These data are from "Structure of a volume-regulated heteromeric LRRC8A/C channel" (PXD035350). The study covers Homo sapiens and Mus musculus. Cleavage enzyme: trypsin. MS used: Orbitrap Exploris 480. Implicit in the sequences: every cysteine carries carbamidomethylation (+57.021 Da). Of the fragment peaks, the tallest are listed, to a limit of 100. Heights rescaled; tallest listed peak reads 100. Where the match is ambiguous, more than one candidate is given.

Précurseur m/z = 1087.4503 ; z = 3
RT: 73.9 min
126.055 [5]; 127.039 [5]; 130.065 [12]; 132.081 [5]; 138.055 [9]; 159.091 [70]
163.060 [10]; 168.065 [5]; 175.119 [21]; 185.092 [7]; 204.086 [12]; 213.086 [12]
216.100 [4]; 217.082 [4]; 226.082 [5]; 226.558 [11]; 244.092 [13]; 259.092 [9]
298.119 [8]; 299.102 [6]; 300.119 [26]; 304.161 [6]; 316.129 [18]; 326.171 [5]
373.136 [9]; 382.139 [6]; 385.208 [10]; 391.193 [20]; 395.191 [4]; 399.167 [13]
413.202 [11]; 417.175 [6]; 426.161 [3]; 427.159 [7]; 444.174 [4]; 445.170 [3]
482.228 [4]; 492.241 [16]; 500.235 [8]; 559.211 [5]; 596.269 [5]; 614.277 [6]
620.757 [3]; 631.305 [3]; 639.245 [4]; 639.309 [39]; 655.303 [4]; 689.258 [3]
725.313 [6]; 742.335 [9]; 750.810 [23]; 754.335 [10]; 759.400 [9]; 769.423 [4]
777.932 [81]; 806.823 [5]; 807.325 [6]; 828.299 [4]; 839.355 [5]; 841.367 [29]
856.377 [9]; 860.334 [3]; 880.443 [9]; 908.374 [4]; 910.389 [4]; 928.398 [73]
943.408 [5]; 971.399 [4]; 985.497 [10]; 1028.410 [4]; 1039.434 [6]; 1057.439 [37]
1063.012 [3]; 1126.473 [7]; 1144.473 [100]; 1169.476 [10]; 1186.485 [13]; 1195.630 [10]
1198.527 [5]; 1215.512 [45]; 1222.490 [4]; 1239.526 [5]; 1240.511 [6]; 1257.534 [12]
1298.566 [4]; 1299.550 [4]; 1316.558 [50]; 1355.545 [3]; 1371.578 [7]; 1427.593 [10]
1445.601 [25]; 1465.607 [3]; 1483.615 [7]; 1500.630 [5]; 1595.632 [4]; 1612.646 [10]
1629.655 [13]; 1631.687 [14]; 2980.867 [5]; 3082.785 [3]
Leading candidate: SPDLSNQNSDQANEEWETASESSDFTSER [very strong]
PTMs: none; Explained intensity: 73%; Protein's organism: Homo sapiens; Order not shown by the fragments: S1-P2, D10-Q11
Identified fragments:
mz,ion
159.09,immonium W
175.12,y1
185.09,b2
213.09,int(PD)
217.08,int(SE)
244.09,int(DQ)
259.09,int(EE)
298.12,int(EW-H2O)
300.12,b3
304.16,y2
316.13,int(EW)
326.17,int(PDL)
373.14,int(NEE)
385.21,a4
391.19,y3
395.19,b4-H2O
399.17,int(WET-H2O)
413.20,b4
417.18,int(WET)
427.16,int(EEW-H2O)
444.17,int(ANEE)
445.17,int(EEW)
482.23,b5-H2O
492.24,y4
500.24,b5
559.21,int(NEEW)
596.27,b6-H2O
614.28,b6
639.31,y5
655.30,int(PDLSNQ)
725.31,b7-NH3
742.34,b7
754.34,y6
839.36,b8-NH3
841.37,y7
856.38,b8
910.39,y8-H2O
928.40,y8
943.41,b9
1039.43,y9-H2O
1057.44,y9
1126.47,y10-H2O
1144.47,y10
1169.48,b11-NH3
1186.49,b11
1215.51,y11
1239.53,b12-H2O
1240.51,b12-NH3
1257.53,b12
1316.56,y12
1371.58,b13
1427.59,y13-H2O
1445.60,y13
1500.63,b14
1612.65,b15-NH3
1629.66,b15
1631.69,y14